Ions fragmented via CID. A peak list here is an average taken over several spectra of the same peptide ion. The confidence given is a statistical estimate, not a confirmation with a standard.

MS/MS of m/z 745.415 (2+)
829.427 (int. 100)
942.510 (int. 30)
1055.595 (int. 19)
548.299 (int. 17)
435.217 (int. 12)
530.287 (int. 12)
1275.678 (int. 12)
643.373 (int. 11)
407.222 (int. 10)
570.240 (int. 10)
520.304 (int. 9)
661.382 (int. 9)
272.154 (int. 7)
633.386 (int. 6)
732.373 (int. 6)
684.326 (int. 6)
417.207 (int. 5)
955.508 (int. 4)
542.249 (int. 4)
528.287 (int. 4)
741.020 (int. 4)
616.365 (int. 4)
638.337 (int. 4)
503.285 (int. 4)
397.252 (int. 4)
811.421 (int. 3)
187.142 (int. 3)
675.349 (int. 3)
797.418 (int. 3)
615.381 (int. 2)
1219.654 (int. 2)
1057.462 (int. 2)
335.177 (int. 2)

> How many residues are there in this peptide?
A total of 13 residues.

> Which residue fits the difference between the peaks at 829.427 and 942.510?
A residue mass of 113.084, that of leucine or isoleucine (L/I), matches the observed gap of 113.083.

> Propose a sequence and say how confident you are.
TLGYLLPGFMHIK - confident, 99%

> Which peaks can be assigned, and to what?
187.142 a2, 272.154 b3, 397.252 y3, 407.222 a4, 417.207 b4-H2O, 435.217 b4, 520.304 a5, 528.287 y4, 530.287 b5-H2O, 548.299 b5, 570.240 int(PGFMH), 633.386 a6, 638.337 y11 2+, 643.373 b6-H2O, 661.382 b6, 675.349 y5, 732.373 y6, 829.427 y7, 942.510 y8, 1055.595 y9, 1275.678 y11

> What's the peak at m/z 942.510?
The ion y8 gives the peak at m/z 942.510; it corresponds to the last 8 residues (LPGFMHIK), charge 1+.

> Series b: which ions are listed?
b3, b4, b5 and b6.

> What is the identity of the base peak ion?
Peak m/z 829.427 -> y7: the last 7 residues (PGFMHIK), charge 1+.

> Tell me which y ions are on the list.
y3, y4, y5, y6, y7, y8, y9 and y11.